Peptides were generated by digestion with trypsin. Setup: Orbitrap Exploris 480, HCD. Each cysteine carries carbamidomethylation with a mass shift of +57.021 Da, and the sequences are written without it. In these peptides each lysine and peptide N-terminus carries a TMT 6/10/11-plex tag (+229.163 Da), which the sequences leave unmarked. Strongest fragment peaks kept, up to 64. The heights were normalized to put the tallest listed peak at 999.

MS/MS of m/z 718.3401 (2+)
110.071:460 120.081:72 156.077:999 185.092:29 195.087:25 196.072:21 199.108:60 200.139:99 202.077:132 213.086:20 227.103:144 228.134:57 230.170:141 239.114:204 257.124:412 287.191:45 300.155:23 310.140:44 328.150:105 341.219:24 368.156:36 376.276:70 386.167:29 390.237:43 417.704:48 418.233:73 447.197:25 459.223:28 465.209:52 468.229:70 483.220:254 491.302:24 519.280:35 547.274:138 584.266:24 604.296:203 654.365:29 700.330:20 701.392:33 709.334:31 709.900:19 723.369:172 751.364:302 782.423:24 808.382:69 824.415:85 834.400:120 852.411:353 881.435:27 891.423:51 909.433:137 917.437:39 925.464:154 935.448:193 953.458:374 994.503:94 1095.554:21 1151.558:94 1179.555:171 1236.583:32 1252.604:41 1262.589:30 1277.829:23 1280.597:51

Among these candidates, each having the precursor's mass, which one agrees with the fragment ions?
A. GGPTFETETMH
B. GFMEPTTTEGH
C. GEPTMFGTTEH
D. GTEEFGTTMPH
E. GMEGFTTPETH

(E)

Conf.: 0.99
Fragment ions:
- y1, 156.077
- H immonium, 110.071
- y2, 257.124
- b7, 953.458
- b6, 852.411
- b5, 751.364
- y4, 483.220
- y2-H2O, 239.114
- b4, 604.296
- b7-H2O, 935.448
- a5, 723.369
- b9, 1179.555
- a7, 925.464
- internal PE, 227.103
- tag ion, 230.170
- b3, 547.274
- b6-H2O, 834.400
- internal TPE, 328.150
- a9, 1151.558
- a6, 824.415
- b2, 418.233
- F immonium, 120.081
- internal TP, 199.108
- y4-H2O, 465.209
- b10, 1280.597
- b1, 287.191
- internal TPE-H2O, 310.140
- a2, 390.237
- a10, 1252.604
- y3-H2O, 368.156
- a3, 519.280
- precursor-H2O++, 709.334
- b10-H2O, 1262.589
- y3, 386.167
- y5, 584.266
- internal TTP, 300.155